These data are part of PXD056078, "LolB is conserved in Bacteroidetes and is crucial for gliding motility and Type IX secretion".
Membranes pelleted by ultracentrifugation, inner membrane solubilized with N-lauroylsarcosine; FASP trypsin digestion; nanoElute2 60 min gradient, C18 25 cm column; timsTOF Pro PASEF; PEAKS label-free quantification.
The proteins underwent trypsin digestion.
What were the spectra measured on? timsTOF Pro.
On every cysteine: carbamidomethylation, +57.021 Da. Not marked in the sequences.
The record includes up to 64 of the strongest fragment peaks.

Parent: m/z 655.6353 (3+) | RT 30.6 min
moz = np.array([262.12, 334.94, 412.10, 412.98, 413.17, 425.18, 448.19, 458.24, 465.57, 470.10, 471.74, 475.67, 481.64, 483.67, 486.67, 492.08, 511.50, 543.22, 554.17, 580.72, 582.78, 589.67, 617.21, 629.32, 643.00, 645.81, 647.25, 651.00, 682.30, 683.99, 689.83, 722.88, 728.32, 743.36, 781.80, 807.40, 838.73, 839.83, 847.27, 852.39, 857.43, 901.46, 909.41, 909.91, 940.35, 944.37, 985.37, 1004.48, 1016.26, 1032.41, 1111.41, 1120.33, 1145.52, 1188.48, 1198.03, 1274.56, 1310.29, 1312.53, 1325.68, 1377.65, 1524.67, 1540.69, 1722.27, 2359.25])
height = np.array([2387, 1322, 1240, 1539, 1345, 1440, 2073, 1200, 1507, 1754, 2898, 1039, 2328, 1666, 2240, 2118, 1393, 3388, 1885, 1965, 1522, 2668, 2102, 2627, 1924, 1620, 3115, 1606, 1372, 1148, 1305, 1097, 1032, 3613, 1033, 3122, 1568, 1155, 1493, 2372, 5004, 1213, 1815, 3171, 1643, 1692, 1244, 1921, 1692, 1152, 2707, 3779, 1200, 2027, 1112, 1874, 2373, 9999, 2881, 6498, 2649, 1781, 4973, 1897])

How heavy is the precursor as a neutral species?
Take the m/z, subtract 1.00728, multiply what remains by 3, and you get 1963.884 Da.

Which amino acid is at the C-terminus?
Lysine (K)

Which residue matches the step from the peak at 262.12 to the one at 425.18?
Observed difference: 163.06. Matching residue: tyrosine (Y). Residue mass: 163.06.

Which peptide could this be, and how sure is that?
FNYYSQSAFNDAVSHSK (confidence 99%)

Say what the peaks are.
  458.24 y4
  743.36 y7
  857.43 y8
  1004.48 y9
  645.81 y12 2+
  1377.65 y13
  1540.69 y14
  852.39 y15 2+
  909.41 y16 2+
  262.12 b2
  425.18 b3
  1145.52 y11-NH3
  944.37 b8-NH3
  909.91 y16 2+ isotope